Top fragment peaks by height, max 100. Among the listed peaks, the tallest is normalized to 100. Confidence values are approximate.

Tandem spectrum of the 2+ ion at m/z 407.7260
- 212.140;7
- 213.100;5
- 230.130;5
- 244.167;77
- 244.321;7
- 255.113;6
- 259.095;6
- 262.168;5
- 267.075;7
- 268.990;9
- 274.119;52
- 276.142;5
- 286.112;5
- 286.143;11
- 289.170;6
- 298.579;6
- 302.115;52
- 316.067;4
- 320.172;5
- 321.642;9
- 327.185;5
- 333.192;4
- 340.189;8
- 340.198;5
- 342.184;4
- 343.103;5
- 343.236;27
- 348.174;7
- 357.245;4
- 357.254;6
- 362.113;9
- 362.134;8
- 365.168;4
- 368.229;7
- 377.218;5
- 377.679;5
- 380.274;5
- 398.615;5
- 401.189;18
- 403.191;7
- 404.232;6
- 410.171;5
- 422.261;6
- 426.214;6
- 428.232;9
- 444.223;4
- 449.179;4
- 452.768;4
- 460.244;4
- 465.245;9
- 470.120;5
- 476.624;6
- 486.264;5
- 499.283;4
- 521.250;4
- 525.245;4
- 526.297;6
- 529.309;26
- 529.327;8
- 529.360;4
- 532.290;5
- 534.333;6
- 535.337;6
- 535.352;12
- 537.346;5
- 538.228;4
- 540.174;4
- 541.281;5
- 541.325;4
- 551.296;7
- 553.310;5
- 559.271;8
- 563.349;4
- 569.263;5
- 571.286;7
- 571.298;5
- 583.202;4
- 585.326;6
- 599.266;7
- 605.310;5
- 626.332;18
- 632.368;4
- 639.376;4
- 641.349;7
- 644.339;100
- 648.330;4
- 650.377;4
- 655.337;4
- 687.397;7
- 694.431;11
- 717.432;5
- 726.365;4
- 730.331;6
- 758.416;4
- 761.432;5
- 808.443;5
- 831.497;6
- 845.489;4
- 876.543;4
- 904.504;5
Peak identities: 644.34 y5, 244.17 y2, 343.24 y3, 529.31 y4, 626.33 y5-H2O, 286.14 b3, 571.29 b5
Likeliest peptide: GLDWVPK (confidence 0.90)
Mods: none | Error: -1.3 ppm | Share of listed intensity explained: 30% | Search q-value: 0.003 | Precursor neutral mass: 813.437 Da | Peptide ends: one end was not made by the enzyme | Residues the ladder does not order: G1-L2, P6-K7

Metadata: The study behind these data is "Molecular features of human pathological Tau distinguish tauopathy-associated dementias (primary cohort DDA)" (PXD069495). Origin (species): Homo sapiens. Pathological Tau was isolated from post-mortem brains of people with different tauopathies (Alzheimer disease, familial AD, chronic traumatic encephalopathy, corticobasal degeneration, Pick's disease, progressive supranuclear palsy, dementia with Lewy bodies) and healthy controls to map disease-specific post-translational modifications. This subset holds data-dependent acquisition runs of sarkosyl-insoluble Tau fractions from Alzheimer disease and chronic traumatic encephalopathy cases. Experimental condition: material: cerebral cortex; clinical group: chronic traumatic encephalopathy; extract: sarkosyl-insoluble fraction. Cleavage enzyme: trypsin. What were the spectra measured on? timsTOF Pro.